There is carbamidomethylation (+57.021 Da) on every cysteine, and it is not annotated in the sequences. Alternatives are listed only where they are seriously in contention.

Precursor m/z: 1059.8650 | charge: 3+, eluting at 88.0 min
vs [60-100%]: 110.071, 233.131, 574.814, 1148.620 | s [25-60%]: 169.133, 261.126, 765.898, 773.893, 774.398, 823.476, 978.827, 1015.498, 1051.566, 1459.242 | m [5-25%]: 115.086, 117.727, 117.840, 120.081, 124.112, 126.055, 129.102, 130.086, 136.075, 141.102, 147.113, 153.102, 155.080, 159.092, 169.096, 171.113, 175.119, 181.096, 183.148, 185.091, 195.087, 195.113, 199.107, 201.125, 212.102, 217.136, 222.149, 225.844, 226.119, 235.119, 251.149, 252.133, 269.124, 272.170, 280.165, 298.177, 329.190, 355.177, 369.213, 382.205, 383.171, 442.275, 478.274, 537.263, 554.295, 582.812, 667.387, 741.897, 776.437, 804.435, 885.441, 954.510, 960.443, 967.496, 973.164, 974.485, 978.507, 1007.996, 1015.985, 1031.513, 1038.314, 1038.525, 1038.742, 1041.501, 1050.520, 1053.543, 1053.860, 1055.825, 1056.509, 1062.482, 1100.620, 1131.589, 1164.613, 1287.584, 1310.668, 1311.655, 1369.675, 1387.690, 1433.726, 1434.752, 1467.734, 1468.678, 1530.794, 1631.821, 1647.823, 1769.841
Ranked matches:
1) M(ox)IPTVAANIHPSGSGPTPPGMPPMPGNILGPR, 0.90
Modifications: oxidation on M1 | Theoretical neutral mass: 3176.5933 Da | Error: -6.3 ppm | Cleavages seen: 13 of 31 | Protein: SWI/SNF complex subunit SMARCC1 (SMARCC1, Q92922) | Protein positions: 1033-1064 | Species: Homo sapiens | Neutral mass: 3176.573 Da | Residues the ladder does not order: M1-I2, P3-V5, A6-P16, P19-M21, P25-I28
Fragment ions: y1 = 175.119, y2 = 272.170, y3 = 329.190, y4 = 442.275, y8 = 823.476, y9 = 954.510, y10 = 1051.566, y11 = 1148.620, y11^2 = 574.814, y14 = 1433.726, y15 = 1530.794, y15^2 = 765.898, y16 = 1631.821, y27^2 = 1310.668, y30^2 = 1459.242, y30^3 = 973.164, b2 = 261.126, b16^2 = 773.893, b17 = 1647.823, b21^2 = 1015.498, y11-NH3 = 1131.589, a2 = 233.131, parent-H2O^3 = 1053.860, internal-GP = 155.080, internal-VA = 171.113, internal-PT-H2O = 181.096, internal-PS = 185.091, internal-PP = 195.113, internal-PT = 199.107, internal-TV = 201.125, internal-HP = 235.119, internal-IH = 251.149, internal-PPG = 252.133, internal-PGN = 269.124, internal-PTV-H2O = 280.165, internal-PTV = 298.177, internal-PTVA = 369.213, internal-PGNI = 382.205, internal-PPGM = 383.171, internal-PTVAAN = 554.295, immonium H = 110.071, b16^2 iso1 = 774.398

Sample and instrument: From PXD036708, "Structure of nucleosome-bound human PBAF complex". Origin (species): Homo sapiens. Sample details: strain: Expi293F; material: purified recombinant PBAF complex bound to acetylated nucleosome; treatment: DSS cross-linking with ADP-BeF3. Proteins were subjected to digestion with trypsin. Instrument used: Q Exactive. Fragmentation used: HCD.